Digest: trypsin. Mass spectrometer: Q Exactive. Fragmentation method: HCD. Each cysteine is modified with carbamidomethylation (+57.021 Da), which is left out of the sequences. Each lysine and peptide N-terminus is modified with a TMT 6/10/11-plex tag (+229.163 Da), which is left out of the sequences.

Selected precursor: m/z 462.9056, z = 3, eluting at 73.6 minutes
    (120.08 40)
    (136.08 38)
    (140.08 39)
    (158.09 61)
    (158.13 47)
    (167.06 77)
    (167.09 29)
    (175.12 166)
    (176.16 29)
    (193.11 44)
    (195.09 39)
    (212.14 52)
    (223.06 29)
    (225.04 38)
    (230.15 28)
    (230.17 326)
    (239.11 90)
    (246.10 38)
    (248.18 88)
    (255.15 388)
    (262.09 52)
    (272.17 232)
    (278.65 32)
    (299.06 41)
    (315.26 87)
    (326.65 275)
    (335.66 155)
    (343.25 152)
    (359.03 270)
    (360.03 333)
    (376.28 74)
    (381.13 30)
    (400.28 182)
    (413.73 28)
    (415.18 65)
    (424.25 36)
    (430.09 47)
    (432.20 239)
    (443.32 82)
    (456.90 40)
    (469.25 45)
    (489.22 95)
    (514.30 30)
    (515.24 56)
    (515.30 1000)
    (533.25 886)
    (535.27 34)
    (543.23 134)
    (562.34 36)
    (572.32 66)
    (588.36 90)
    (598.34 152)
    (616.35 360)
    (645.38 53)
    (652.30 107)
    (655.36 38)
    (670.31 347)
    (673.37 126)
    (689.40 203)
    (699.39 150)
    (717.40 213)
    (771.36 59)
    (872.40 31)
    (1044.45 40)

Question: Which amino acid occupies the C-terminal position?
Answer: Arginine, symbol R.

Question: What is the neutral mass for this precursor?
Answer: With 1.00728 as the proton mass, (m/z − 1.00728) × 3 = 1385.695 Da.

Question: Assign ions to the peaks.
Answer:
y1 +R: 175.12
y2 +P: 272.17
y3 +C: 432.20
y4 +T: 533.25
y5 +H: 670.31
y5 2+: 335.66
y6 +T: 771.36
y7 +T: 872.40
y9 +GD: 1044.45
b1 +L: 343.25
b2 +G: 400.28
b3 +D: 515.30
b4 +T: 616.35
b5 +T: 717.40
y1-NH3: 158.09
y2-NH3: 255.15
y3-NH3: 415.18
y4-H2O: 515.24
y5-H2O: 652.30
y5-H2O 2+: 326.65
b4-H2O: 598.34
b5-H2O: 699.39
b7-H2O 2+: 469.25
a1: 315.26
a4: 588.36
a5: 689.40
precursor-H2O 3+: 456.90
int(TH): 239.11
int(TC): 262.09
cleaved tag: 230.17

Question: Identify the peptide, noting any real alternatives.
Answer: LGDTTHTCPR (confidence 0.99)